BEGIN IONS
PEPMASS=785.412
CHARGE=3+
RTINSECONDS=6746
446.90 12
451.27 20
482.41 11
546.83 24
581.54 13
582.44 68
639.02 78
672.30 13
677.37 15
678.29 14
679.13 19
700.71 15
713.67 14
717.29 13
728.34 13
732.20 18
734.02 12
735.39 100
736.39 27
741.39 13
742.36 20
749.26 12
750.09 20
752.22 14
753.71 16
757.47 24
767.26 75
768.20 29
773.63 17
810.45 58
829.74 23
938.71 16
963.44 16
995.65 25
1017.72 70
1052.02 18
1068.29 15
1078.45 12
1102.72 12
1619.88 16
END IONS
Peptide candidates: {"[TMTpro]-QFLQAAEAIDDIPFGITSN": 0.60}
Neutral mass: 2353.214 Da
Labelled peaks:
y7	735.39
b9²⁺	639.02
b16²⁺	1017.72
b8²⁺	582.44
b12²⁺	810.45
y7 13C	736.39
b7²⁺	546.83
b11²⁺	753.71
y9 or b6	963.44
b12	1619.88
b17²⁺	1068.29
y7-H2O	717.29
y10	1078.45
b5²⁺	446.90
b18-H2O²⁺	1102.72

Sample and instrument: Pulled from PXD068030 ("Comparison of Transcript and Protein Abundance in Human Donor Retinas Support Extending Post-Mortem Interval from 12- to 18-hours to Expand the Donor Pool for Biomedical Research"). The biological material was derived from Homo sapiens. The study tested whether extending the post-mortem interval from 12 to 18 hours changes transcript and protein abundance in human donor retinas. Paired eyes from 7 donors were used: the right eye retina was preserved at 12 hours and the left eye at 18 hours. Proteins were measured by TMTpro 16-plex quantitative proteomics, with all samples in one multiplex split into high-pH fractions. The sample: material: retina (macular punch inferior to fovea); mixed in multiplex: post-mortem interval 12 h and 18 h, 7 donors; fraction: high pH fraction 25% acetonitrile. The sample was digested using trypsin. Acquired on Orbitrap Eclipse with CID. The fragment scans are low resolution (about ±0.5 m/z).